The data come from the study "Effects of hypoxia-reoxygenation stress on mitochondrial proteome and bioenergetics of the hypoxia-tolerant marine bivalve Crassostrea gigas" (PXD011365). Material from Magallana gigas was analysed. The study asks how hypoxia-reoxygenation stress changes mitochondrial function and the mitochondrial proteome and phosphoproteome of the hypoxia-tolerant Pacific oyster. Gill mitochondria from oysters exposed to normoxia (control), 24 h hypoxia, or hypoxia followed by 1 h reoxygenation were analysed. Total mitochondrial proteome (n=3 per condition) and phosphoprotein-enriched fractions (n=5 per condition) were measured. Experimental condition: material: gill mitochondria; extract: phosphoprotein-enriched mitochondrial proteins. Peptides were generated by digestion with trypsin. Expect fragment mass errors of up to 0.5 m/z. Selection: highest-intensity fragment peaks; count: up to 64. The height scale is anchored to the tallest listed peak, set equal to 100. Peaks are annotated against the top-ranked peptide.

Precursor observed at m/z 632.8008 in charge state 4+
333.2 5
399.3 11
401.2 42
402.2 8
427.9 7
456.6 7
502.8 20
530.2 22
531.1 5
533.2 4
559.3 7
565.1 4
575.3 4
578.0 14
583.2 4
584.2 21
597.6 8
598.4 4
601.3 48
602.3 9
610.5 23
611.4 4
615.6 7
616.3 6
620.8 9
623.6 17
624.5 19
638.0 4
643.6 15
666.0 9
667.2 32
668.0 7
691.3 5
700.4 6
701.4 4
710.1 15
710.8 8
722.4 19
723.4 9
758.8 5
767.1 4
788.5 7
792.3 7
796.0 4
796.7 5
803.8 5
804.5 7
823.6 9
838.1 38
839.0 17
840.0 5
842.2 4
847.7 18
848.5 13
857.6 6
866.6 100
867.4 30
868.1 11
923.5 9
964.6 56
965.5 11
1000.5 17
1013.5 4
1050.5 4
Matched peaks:
  401.2 y3+
  530.2 y4+
  601.3 y5+
  399.3 y7++
  502.8 b9++
  788.5 b14++
  838.1 b15++
  866.6 b16++
  578.0 b16+++
  610.5 b17+++
  964.6 b18++
  667.2 b19+++
  584.2 y5-NH3+
  643.6 b18+++ or y17+++
  402.2 y3+ isotope
  531.1 y4+ isotope
  602.3 y5+ isotope
Best hit: AASTLREDC[+57.0215]EFHSAVGPVAEPER
Certainty: confident
Calculated mass: 2527.1762 Da
Error: -0.8 ppm
Explained intensity: 54%
Bonds covered: 8 of 22
Precursor neutral mass: 2527.174 Da